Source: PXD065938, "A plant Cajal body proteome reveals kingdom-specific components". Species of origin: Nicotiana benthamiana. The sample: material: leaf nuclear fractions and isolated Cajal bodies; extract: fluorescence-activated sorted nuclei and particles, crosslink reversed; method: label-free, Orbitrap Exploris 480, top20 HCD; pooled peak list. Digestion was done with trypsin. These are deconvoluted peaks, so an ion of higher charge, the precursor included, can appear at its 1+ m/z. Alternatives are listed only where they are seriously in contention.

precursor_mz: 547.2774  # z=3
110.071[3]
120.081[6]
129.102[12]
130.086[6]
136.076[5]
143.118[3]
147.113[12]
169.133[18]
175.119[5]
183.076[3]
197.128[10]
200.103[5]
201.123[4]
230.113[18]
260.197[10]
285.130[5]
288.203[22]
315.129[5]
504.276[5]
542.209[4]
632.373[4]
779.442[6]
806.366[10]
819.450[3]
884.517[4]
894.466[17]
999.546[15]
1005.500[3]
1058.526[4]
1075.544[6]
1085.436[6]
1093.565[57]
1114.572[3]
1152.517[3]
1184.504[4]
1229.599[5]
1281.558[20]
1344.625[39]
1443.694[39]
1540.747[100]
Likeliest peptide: VPVDDDDRPLEEIK
Certainty: high, 99%
Modifications: none | Molecular formula: C70H114N18O27 | Matched intensity: 55% | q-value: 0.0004 | Order not fixed by the main ion series: R8-E12
Fragment matches:
1540.75	y13
1344.63	y11
1443.69	y12
169.13	a2
999.55	y8
129.10	y1-H2O
147.11	y1
197.13	b2
260.20	y2
130.09	y1-NH3
1229.60	y10
542.21	int(PVDDD)
884.52	y7
1114.57	y9